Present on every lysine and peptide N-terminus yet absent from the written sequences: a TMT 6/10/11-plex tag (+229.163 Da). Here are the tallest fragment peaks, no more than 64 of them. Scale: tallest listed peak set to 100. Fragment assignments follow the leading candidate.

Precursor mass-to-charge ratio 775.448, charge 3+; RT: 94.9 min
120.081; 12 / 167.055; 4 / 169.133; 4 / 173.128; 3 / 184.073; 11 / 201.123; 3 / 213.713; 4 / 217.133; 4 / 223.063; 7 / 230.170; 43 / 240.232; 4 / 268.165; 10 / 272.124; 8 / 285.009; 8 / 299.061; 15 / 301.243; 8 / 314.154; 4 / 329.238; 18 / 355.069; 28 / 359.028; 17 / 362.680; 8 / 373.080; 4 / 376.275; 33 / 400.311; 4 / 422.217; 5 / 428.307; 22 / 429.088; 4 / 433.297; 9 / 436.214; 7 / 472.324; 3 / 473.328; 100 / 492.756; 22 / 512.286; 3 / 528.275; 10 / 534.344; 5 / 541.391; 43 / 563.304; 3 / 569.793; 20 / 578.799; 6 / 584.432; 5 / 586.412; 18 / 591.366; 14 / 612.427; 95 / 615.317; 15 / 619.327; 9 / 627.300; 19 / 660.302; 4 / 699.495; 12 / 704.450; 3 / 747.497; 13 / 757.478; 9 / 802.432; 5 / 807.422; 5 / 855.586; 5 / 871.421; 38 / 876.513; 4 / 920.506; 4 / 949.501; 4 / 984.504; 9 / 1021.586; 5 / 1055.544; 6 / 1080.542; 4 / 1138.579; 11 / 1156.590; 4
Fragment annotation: 376.275 (y1 +K), 473.328 (y2 +P), 586.412 (y3 +L), 699.495 (y4 +L), 855.586 (y6 +GV), 627.300 (b3 +M[Oxidation]SY), 871.421 (b5 +PF), 984.504 (b6 +L), 1055.544 (b7 +A), 1156.590 (b8 +T), 563.304 (b3-CH4SO), 807.422 (b5-CH4SO), 920.506 (b6-CH4SO), 1138.579 (b8-H2O), 272.124 (internal VDG), 120.081 (imm. F), 230.170 (intact tag)
Assignment: M[Oxidation]SYPFLATVVDGVLLPK
Posterior probability: 99%
Modified residues: oxidation on M1 | Formula: C104[13C]8H180N20[15N]2O28S | Matched intensity: 39% | Bond coverage: 10 of 16 | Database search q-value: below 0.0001 | Protein's organism: Equus caballus | Order taken from the database: M1-Y3, P4-F5, V9-D11, G12-V13
Probable co-eluting peptide: LAMQEFMILPVGASSFK, charge 3, m/z 776.43; its peaks: 802.432 (b5), 949.501 (b6), 1021.586 (y8), 1080.542 (b7)

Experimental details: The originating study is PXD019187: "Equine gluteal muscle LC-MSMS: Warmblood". Material from Equus caballus was analysed. Recorded for this sample: strain: Warmblood; material: gluteus medius muscle; mixed groups: myofibrillar myopathy and control horses in one TMT10 set; extract: RIPA buffer protein extract, tryptic peptides. Proteins were digested with trypsin. The experiment used Q Exactive HF as its mass spectrometer.